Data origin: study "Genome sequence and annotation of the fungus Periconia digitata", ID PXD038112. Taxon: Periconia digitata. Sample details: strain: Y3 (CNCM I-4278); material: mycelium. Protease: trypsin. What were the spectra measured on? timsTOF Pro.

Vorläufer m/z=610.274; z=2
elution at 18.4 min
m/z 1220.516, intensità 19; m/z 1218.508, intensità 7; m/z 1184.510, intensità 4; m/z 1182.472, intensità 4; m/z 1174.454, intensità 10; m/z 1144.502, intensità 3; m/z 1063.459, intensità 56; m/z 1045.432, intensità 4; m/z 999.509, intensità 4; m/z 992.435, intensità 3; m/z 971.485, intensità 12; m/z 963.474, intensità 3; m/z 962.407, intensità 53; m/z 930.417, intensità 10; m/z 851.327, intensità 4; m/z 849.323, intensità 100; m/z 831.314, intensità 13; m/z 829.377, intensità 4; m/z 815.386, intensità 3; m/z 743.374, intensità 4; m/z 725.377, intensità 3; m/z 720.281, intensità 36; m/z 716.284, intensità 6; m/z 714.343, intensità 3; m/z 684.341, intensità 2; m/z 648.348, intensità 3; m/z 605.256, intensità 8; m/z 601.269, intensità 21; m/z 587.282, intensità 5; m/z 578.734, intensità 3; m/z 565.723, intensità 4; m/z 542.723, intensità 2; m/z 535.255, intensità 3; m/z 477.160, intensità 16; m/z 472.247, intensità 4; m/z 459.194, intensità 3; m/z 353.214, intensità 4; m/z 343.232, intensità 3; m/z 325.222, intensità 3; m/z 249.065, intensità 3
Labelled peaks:
* 477.160 = y4
* 605.256 = y5
* 720.281 = y6
* 849.323 = y7
* 962.407 = y8
* 1063.459 = y9
* 971.485 = b9
* 831.314 = y7-H2O
* 1144.502 = y10-H2O
* 353.214 = b4-H2O
* 725.377 = b7-H2O
* 601.269 = precursor-H2O^2
Best candidate: GVTLEDKPMDD
Confidence in the match: 99%
Chemical formula: C50H82N12O21S; Theoretical neutral mass: 1218.5438 Da; Share of listed intensity explained: 71%; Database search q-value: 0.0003; Protein: Rho-GTPase-activating protein 8 (PDIGIT_LOCUS14780, A0A9W4USM2); Location: 824-834; Organism: Periconia digitata; Measured neutral mass: 1218.533 Da